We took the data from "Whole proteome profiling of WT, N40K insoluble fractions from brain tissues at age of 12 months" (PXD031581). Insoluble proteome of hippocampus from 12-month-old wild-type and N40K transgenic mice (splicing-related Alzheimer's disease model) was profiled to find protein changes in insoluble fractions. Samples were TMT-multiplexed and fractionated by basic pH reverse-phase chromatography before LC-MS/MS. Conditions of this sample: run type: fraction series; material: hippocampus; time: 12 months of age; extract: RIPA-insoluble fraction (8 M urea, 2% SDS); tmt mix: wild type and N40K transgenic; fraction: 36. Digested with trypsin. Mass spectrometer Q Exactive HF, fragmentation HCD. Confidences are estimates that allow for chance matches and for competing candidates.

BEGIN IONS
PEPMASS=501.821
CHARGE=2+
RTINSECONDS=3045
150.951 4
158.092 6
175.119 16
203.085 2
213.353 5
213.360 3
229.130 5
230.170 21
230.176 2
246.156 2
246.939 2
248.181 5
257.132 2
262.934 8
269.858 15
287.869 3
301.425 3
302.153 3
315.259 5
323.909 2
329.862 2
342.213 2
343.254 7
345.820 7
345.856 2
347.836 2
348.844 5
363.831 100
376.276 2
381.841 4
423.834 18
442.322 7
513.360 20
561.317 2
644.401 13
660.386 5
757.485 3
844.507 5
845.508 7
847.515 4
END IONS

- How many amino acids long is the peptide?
  It has 7 residues.

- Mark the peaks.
  y1 +R (175.119); y2 +A (246.156); y5 +AMI (561.317); y6 +V (660.386); b1 +[TMT6plex]-I (343.254); b2 +V (442.322); b3 +A (513.360); b4 +M (644.401); b5 +I (757.485); y1-NH3 (158.092); y2-NH3 (229.130); y3-NH3 (342.213); a1 (315.259); int(VAM) (302.153); intact tag (230.170)

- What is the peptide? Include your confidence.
  [TMT6plex]-IVAMIAR
Certainty: 99%
Could also be: n/a

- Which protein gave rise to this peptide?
  AP-3 complex subunit beta-2 (Ap3b2, Q9JME5), residues 61 to 67.

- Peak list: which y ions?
  y1, y2, y5 and y6.

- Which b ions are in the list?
  b1, b2, b3, b4 and b5.

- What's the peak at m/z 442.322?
  The ion at m/z 442.322 is b2, corresponding to the first 2 residues (IV), charge 1+.